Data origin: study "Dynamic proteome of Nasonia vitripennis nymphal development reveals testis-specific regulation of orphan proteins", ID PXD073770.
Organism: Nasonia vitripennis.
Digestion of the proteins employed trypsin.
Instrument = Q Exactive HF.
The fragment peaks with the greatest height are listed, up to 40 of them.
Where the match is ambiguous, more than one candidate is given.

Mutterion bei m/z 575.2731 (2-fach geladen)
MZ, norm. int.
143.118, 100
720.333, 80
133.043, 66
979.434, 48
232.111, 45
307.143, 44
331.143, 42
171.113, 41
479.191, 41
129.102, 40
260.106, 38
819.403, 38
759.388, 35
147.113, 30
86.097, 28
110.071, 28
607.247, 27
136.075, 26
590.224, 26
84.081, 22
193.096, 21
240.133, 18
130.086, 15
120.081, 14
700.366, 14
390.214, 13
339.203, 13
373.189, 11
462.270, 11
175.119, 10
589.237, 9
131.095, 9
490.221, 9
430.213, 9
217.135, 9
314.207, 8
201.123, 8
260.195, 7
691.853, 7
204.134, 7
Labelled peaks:
147.113  y1 +K
307.143  y2 +C(cam)
479.191  y4 +GD
607.247  y5 +Q
720.333  y6 +L
819.403  y7 +V
979.434  y8 +C(cam)
490.221  y8^2+
171.113  b2 +AV
331.143  b3 +C(cam)
430.213  b4 +V
129.102  y1-H2O
130.086  y1-NH3
589.237  y5-H2O
590.224  y5-NH3
143.118  a2
232.111  VC(cam)-CO internal
260.106  VC(cam) internal
373.189  C(cam)VL internal
84.081  imm. K-NH3
86.097  imm. L/I
133.043  imm. C(cam)
First choice: AVC(cam)VLQGDC(cam)K, probability 0.99
Calculated monoisotopic mass: 1148.5318 Da
Matched intensity: 76%
Bonds covered: 7 of 9
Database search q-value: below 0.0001
Neutral mass: 1148.532 Da